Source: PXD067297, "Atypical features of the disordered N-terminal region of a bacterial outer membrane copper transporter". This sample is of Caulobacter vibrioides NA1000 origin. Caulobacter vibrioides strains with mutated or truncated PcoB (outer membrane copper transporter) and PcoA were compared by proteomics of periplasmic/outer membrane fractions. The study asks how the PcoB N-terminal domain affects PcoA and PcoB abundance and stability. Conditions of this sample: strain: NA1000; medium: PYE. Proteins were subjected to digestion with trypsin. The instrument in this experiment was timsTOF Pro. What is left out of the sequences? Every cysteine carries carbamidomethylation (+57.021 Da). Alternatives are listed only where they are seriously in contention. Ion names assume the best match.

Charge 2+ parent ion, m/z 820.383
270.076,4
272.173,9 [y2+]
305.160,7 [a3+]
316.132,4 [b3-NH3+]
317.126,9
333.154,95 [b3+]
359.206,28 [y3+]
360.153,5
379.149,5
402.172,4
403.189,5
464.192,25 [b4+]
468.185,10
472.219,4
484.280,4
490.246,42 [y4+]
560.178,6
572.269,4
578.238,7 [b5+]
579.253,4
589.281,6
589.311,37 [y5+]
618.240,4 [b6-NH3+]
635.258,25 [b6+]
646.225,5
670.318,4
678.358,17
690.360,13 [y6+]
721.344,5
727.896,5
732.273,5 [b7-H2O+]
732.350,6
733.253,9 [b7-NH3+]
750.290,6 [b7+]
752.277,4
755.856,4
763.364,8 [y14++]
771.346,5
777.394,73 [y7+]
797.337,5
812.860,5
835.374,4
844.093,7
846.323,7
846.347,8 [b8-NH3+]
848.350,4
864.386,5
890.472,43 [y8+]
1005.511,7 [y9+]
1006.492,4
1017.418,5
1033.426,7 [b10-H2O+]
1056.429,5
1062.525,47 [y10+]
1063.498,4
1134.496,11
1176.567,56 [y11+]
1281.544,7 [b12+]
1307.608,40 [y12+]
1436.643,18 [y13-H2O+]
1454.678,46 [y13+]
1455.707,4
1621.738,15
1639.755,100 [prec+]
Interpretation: NAFMNGDISTVMSPR (near certain)
Calculated mass: 1638.7494 Da
Cleavages seen: 13 of 14
Species: Caulobacter vibrioides
Observed mass: 1638.751 Da
Order not fixed by the main ion series: P14-R15